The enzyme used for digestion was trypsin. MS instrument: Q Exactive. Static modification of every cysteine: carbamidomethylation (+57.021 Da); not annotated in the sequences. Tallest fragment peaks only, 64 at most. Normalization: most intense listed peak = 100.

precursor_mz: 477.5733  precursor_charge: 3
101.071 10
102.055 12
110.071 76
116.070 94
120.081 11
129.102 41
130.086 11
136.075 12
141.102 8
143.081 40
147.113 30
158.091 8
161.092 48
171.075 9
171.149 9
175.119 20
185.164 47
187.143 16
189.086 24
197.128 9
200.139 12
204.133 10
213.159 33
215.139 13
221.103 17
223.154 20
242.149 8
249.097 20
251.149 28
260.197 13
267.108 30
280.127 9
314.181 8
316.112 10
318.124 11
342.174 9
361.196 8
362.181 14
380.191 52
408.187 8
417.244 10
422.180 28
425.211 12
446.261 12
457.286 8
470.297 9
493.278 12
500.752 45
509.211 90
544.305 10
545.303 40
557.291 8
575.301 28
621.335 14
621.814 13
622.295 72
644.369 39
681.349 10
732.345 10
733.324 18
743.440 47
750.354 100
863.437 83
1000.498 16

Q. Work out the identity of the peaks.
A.
| m/z | ion |
|---|---|
| 175.119 | y(1) |
| 422.180 | y(3) |
| 509.211 | y(4) |
| 622.295 | y(5) |
| 750.354 | y(6) |
| 863.437 | y(7) |
| 1000.498 | y(8) |
| 500.752 | y(8)²⁺ |
| 621.814 | y(10)²⁺ |
| 189.086 | b(2) |
| 681.349 | b(6) |
| 158.091 | y(1)-NH3 |
| 318.124 | y(2)-NH3 |
| 732.345 | y(6)-H2O |
| 733.324 | y(6)-NH3 |
| 171.075 | b(2)-H2O |
| 161.092 | a(2) |
| 187.143 | internal TL-CO |
| 197.128 | internal TL-H2O |
| 215.139 | internal TL |
| 223.154 | internal HL-CO |
| 242.149 | internal LQ |
| 249.097 | internal EH-H2O |
| 251.149 | internal HL |
| 267.108 | internal EH |
| 362.181 | internal LEH-H2O |
| 380.191 | internal LEH |
| 493.278 | internal LEHL |
| 101.071 | imm Q |
| 102.055 | imm E |
| 110.071 | imm H |

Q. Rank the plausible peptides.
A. STLEHLQISSCR
P(correct): 99%

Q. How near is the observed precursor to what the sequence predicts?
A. Calculated m/z 477.5734 implies an error of -0.2 ppm.